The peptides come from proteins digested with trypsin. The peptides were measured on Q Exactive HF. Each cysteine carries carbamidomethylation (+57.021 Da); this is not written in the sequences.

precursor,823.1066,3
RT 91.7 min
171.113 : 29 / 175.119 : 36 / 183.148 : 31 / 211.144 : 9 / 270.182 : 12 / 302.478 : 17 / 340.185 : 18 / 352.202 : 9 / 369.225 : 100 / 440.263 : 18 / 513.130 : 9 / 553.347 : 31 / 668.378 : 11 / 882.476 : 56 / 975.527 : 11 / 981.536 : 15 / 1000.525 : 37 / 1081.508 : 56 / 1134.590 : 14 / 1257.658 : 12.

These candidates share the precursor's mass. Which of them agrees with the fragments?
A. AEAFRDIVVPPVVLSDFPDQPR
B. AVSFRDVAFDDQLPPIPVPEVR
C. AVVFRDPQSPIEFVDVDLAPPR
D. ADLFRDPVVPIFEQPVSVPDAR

Chosen: C (AVVFRDPQSPIEFVDVDLAPPR).

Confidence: 99%
Peak assignments:
y3	369.225
y8	882.476
b9	1000.525
y1	175.119
internal PI-CO	183.148
y5	553.347
b2	171.113
internal PIE	340.185
y4	440.263
y9	981.536
b3	270.182
y11	1257.658
y6	668.378
y3-NH3	352.202
internal PI	211.144